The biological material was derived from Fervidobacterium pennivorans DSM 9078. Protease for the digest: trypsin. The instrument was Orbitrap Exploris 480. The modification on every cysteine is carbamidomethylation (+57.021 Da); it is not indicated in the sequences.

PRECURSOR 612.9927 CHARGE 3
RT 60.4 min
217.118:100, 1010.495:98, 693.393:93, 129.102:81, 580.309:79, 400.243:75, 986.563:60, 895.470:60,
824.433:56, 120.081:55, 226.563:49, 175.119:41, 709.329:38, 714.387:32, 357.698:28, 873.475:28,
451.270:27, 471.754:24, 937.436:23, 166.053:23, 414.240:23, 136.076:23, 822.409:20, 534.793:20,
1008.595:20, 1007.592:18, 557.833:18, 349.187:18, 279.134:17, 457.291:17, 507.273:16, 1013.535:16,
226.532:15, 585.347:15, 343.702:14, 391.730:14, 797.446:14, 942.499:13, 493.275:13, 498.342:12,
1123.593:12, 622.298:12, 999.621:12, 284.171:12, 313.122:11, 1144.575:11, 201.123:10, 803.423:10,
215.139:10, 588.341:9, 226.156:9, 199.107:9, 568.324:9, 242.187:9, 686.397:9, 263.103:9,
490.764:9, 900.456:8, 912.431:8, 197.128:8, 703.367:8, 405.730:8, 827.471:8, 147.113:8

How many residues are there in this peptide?
The peptide is 15 residues long.

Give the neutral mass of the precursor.
1835.956 Da, which is the difference m/z − 1.00728 multiplied by 3.

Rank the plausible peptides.
1) ARTKQEIDAMIEYIR - 99%

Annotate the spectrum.
136.076,Y immonium
175.119,y1+
284.171,b5-H2O++
349.187,b6-NH3++
357.698,b6++
405.730,b7-NH3++
414.240,b7++
451.270,y3+
457.291,b4+
471.754,b8++
507.273,b9++
568.324,b5-NH3+
580.309,y4+
585.347,b5+
686.397,a6+
693.393,y5+
714.387,b6+
824.433,y6+
827.471,b7+
895.470,y7+
942.499,b8+
1010.495,y8+
1013.535,b9+
1144.575,b10+